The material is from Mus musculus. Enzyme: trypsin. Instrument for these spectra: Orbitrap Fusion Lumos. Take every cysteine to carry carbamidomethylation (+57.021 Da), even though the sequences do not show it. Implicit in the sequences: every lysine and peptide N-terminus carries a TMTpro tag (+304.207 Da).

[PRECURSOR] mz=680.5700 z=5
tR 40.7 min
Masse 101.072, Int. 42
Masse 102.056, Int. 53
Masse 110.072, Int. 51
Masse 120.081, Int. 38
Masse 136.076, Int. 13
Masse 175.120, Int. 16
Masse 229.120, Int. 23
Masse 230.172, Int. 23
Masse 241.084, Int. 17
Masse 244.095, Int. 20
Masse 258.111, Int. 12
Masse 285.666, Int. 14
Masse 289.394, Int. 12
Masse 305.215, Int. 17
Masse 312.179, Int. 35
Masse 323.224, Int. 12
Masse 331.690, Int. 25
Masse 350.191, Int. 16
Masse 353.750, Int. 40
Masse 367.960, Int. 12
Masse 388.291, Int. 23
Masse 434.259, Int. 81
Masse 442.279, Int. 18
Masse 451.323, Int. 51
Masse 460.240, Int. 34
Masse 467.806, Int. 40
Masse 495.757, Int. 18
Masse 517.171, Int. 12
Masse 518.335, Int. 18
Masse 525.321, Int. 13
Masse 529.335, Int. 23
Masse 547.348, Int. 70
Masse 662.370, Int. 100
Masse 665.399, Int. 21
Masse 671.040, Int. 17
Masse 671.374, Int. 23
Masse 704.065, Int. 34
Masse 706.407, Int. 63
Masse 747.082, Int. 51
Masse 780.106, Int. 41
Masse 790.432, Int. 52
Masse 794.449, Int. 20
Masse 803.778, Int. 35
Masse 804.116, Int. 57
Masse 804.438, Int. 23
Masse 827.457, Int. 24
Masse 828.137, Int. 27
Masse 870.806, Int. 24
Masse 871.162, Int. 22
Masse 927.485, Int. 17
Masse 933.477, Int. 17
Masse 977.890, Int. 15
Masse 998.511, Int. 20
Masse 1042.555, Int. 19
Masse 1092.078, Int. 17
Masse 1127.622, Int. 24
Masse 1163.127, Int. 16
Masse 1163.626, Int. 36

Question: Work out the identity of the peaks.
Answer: 451.323 y_1 +K, 353.750 y_3²⁺ +RV, 467.806 y_5²⁺ +LD, 525.321 y_6²⁺ +D, 706.407 y_9²⁺ +PQH, 671.040 y_14³⁺, 704.065 y_15³⁺ +V, 747.082 y_16³⁺ +E, 780.106 y_17³⁺ +V, 803.778 y_18³⁺ +A, 827.457 y_19³⁺ +A, 434.259 b_1 +E, 547.348 b_2 +I, 662.370 b_3 +D, 790.432 b_4 +Q, 529.335 b_2-H2O, 229.120 ID internal, 244.095 DQ internal, 258.111 QE internal, 101.072 imm. Q, 102.056 imm. E, 110.072 imm. H, 305.215 intact tag, 671.374 y_14³⁺ iso1, 804.116 y_18³⁺ iso1

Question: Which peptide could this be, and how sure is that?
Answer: EIDQEAAVEVSQLRDPQHDLDRVK - confident

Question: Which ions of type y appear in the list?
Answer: y1, y3, y5, y6, y9, y14, y15, y16, y17, y18 and y19.

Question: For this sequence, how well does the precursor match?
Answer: The error is +1.4 ppm relative to the theoretical m/z of 680.5690.

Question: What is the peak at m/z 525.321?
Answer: m/z 525.321 represents y_6²⁺, namely the last 6 residues (DLDRVK), charge 2+.